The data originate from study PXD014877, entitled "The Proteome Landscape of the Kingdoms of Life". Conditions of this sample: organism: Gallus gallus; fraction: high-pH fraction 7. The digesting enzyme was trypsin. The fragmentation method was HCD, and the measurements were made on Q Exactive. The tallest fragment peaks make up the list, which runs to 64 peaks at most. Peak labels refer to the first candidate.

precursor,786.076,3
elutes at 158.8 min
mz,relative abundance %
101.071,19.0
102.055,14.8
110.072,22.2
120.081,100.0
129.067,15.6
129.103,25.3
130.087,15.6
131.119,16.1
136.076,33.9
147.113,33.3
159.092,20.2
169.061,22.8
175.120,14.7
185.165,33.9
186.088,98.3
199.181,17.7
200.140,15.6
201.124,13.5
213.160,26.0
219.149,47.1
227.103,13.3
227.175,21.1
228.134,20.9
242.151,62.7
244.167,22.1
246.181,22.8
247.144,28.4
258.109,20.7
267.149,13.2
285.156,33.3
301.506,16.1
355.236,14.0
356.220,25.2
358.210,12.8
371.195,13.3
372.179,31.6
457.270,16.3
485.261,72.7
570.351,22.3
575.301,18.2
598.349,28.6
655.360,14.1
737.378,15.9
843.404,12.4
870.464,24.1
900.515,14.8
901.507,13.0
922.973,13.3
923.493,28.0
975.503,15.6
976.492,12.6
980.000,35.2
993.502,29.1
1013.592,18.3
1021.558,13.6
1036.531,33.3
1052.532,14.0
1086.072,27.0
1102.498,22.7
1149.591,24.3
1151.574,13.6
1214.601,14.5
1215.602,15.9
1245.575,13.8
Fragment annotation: 147.113 y(1)+ +K | 922.973 y(15)++ | 980.000 y(16)++ +N | 1036.531 y(17)++ +L | 1086.072 y(18)++ +V | 186.088 b(2)+ +GQ | 285.156 b(3)+ +V | 129.103 y(1)-H2O+ | 130.087 y(1)-NH3+ | 169.061 b(2)-NH3+ | 101.071 Imm-Q | 102.055 Imm-E | 110.072 Imm-H | 136.076 Imm-Y
Top hit: GQVLNSDELHELYEGLK[Carbamidomethyl]LNK - 30%